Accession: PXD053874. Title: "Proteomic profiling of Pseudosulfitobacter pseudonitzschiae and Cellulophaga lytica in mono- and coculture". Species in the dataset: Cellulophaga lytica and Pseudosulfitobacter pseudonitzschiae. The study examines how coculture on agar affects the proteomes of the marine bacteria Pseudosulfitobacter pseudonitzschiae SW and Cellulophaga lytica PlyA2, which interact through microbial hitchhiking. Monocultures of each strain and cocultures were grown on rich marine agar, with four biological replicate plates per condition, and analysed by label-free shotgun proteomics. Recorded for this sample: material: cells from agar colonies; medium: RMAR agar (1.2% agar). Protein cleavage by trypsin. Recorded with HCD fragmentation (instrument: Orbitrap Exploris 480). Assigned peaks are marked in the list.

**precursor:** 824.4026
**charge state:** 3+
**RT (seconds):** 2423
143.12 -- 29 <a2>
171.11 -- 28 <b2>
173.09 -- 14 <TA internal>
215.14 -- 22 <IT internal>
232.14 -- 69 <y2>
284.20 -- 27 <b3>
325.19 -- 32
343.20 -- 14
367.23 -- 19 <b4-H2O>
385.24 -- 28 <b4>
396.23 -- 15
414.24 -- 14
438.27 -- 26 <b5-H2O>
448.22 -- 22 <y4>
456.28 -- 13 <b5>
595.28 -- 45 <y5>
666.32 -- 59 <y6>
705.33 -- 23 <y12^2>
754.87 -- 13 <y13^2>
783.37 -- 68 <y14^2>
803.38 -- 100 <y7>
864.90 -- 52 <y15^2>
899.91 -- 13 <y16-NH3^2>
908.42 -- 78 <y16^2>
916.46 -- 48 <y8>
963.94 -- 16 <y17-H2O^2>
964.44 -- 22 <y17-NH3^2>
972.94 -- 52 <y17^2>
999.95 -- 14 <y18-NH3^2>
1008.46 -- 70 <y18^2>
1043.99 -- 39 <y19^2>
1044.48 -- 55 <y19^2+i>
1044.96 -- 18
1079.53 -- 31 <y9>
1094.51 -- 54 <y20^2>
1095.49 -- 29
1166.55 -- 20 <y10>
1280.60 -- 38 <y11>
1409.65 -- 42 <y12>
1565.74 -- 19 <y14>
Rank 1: GLITAAESYGVENSYIHAFTDGR, secure
Molecular formula: C109H163N29O37 | Share of listed intensity explained: 91% | Taxon: Cellulophaga lytica | Neutral mass: 2470.186 Da